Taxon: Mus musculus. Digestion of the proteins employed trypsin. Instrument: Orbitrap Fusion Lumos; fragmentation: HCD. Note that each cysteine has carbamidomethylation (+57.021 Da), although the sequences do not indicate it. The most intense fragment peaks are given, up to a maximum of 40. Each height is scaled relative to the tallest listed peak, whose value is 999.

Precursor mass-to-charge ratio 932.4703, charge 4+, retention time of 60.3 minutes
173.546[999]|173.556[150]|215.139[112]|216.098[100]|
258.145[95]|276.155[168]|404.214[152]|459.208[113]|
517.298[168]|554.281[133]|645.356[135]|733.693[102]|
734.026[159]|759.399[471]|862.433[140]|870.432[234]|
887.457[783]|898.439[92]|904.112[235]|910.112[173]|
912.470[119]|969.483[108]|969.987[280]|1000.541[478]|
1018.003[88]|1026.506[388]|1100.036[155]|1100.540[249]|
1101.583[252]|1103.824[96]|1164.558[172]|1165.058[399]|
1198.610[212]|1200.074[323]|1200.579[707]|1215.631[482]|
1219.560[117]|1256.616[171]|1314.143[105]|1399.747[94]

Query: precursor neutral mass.
With 1.00728 as the proton mass, (m/z − 1.00728) × 4 = 3725.852 Da.

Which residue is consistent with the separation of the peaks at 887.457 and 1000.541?
Gap: 113.084 | Match: leucine or isoleucine (L/I) | Residue mass: 113.084

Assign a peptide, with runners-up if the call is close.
{"ELDTIASKPAGEHVFQVDNFEALNTIQNQLQEK": "99%"}

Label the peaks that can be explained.
215.139 (a(2)) | 216.098 (int NT) | 258.145 (y(2)-H2O) | 276.155 (y(2)) | 404.214 (y(3)) | 459.208 (b(4)) | 517.298 (y(4)) | 554.281 (b(5)-H2O) | 645.356 (y(5)) | 733.693 (b(20)+++) | 734.026 (b(20)+++ iso1) | 759.399 (y(6)) | 862.433 (b(16)++) | 870.432 (y(7)-NH3) | 887.457 (y(7)) | 969.483 (b(18)++) | 1000.541 (y(8)) | 1026.506 (b(19)++) | 1100.036 (b(20)++) | 1100.540 (b(20)++ iso1) | 1101.583 (y(9)) | 1164.558 (b(21)++) | 1165.058 (b(21)++ iso1) | 1198.610 (y(10)-NH3) | 1200.074 (b(22)++) | 1200.579 (b(22)++ iso1) | 1215.631 (y(10)) | 1256.616 (b(23)++) | 1314.143 (y(22)-NH3++) | 1399.747 (y(12))